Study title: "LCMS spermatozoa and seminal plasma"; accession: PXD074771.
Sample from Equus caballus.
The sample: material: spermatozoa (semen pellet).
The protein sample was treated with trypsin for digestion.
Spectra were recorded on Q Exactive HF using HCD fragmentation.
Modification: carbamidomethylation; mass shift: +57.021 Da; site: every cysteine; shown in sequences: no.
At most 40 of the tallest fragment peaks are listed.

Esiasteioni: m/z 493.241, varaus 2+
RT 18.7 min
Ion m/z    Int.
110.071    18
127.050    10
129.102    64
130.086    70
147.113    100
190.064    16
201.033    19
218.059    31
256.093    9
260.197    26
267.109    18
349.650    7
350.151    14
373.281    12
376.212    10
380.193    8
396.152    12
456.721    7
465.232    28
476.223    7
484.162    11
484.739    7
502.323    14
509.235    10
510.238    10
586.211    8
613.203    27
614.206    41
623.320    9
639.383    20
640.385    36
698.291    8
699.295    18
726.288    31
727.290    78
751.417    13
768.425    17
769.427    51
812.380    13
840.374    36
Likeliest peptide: GCEHELLK
How sure: confident
PTMs: only the fixed ones
Elemental formula: C41H68N12O14S
Theoretical neutral mass: 984.4699 Da
Bond coverage: 6 of 7
Specificity: one end was not made by the enzyme
Order taken from the database: G1-C2
Annotation:
ion	m/z
y1	147.113
y2	260.197
y3	373.281
y4	502.323
y5	639.383
y6	768.425
b2	218.059
b4	484.162
b5	613.203
b6	726.288
y1-18	129.102
y1-17	130.086
a2	190.064
a6	698.291
EH internal	267.109
HEL internal	380.193
EHE internal	396.152
EHEL internal	509.235
imm. H	110.071